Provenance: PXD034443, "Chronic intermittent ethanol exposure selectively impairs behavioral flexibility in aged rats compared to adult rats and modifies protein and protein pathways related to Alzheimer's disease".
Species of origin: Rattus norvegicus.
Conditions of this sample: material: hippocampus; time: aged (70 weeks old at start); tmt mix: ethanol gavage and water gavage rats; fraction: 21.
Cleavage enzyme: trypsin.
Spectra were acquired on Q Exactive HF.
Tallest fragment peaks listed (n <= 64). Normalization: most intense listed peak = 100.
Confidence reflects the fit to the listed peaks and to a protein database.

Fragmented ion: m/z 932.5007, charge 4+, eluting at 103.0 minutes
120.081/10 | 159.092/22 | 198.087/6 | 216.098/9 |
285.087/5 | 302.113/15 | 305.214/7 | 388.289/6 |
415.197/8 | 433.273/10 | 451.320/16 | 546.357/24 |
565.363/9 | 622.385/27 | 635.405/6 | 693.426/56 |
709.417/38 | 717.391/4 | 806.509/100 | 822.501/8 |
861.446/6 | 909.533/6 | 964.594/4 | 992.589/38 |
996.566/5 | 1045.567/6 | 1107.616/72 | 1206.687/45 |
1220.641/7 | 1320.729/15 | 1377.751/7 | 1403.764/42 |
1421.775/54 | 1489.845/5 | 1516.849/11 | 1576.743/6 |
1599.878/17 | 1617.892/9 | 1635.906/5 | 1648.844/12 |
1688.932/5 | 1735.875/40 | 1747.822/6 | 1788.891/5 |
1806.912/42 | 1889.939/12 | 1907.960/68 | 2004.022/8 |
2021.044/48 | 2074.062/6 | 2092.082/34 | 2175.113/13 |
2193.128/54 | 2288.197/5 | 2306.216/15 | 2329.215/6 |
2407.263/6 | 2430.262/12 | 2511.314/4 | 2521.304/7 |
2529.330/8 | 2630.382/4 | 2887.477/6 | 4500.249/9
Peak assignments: nothing assigned
Peptide call: unknown
Observed mass: 3725.974 Da